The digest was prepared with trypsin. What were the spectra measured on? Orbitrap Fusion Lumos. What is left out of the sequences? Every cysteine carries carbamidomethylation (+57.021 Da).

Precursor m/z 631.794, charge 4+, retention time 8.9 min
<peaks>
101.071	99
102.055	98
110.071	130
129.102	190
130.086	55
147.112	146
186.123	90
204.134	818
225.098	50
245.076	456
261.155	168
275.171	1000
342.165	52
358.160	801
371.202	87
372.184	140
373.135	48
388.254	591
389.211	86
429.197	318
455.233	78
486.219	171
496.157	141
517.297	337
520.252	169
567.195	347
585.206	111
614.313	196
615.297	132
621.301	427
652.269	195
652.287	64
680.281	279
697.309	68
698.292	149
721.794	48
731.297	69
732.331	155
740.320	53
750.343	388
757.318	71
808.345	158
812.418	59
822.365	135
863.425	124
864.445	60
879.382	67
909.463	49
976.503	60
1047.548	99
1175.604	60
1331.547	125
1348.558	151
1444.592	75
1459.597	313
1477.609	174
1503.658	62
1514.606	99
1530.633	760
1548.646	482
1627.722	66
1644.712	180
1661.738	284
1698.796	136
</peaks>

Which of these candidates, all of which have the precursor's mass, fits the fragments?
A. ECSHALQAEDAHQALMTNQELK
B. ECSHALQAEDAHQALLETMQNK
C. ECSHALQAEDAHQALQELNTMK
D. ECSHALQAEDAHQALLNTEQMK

B; ECSHALQAEDAHQALLETMQNK. In terms of matched b and y ions, the counts are 12 for A, 16 for B, 11 for C and 12 for D.

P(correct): 0.99
Assignments: 101.071 is Q immonium, 102.055 is a_1+, 110.071 is H immonium, 129.102 is y_1-H2O+, 130.086 is y_1-NH3+, 147.112 is y_1+, 225.098 is internal SH, 245.076 is internal ED, 261.155 is y_2+, 371.202 is y_3-H2O+, 372.184 is y_3-NH3+, 389.211 is y_3+, 496.157 is b_4-H2O+, 520.252 is y_4+, 567.195 is b_5-H2O+, 585.206 is b_5+, 621.301 is y_5+, 680.281 is b_6-H2O+, 698.292 is b_6+, 732.331 is y_6-H2O+, 750.343 is y_6+, 808.345 is b_7-H2O+, 822.365 is b_15-H2O++, 863.425 is y_7+, 879.382 is b_8-H2O+, 976.503 is y_8+, 1047.548 is y_9+, 1175.604 is y_10+, 1331.547 is b_12-H2O+, 1459.597 is b_13-H2O+, 1477.609 is b_13+, 1530.633 is b_14-H2O+, 1548.646 is b_14+, 1644.712 is b_15-NH3+, 1661.738 is b_15+, 1698.796 is y_15+